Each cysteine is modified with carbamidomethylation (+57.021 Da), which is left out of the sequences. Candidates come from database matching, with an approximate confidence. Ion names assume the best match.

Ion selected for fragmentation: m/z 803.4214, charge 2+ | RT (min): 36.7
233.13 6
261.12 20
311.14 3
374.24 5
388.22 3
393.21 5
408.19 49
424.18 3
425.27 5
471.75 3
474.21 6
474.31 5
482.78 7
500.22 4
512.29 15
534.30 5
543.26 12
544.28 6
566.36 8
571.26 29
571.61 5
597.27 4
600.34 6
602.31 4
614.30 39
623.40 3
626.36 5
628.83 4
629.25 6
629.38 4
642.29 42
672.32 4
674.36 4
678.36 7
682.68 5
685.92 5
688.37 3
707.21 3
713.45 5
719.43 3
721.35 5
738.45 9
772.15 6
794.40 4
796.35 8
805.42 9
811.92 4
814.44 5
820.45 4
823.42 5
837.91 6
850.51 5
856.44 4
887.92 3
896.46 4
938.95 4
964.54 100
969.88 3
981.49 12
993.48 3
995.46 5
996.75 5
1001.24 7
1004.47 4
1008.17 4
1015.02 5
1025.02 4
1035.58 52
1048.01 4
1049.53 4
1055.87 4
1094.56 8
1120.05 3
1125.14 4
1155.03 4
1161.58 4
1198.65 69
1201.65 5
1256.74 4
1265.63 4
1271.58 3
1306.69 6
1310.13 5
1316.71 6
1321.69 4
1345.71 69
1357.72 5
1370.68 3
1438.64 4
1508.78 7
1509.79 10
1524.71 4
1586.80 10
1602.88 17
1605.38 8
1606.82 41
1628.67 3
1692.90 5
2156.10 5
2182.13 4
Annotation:
y4	512.29
y6 +LL	738.45
y8 +PE	964.54
y8++	482.78
y9 +A	1035.58
y10 +Y	1198.65
y11 +F	1345.71
y12 +Y	1508.78
b2 +PY	261.12
b3 +F	408.19
b4 +Y	571.26
b5 +A	642.29
b9	1094.56
b11-H2O	1370.68
a2	233.13
a4	543.26
a5	614.30
precursor-H2O++	794.40
int. YF	311.14
int. LLF	374.24
y12 iso1	1509.79
Suggested sequence: PYFYAPELLFFAK
Match confidence: very strong, 99%
Runners-up: n/a
PTMs: none
Molecular formula: C84H112N14O18
Monoisotopic mass: 1604.8279 Da
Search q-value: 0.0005
Protein match: Albumin (ALB, P02768)
Residues: 171-183
Taxon: Homo sapiens
Precursor neutral mass: 1604.828 Da

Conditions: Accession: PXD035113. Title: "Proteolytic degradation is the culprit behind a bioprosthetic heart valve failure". Sample species: Homo sapiens. The study asks which factors drive structural valve deterioration of bioprosthetic heart valves fixed with ethylene glycol diglycidyl ether (EGDE) instead of glutaraldehyde. Proteomes of EGDE-treated bioprosthetic valves explanted because of structural valve deterioration were compared with native aortic valves excised for calcific aortic valve disease. The sample was digested using trypsin. Instrument used: maXis.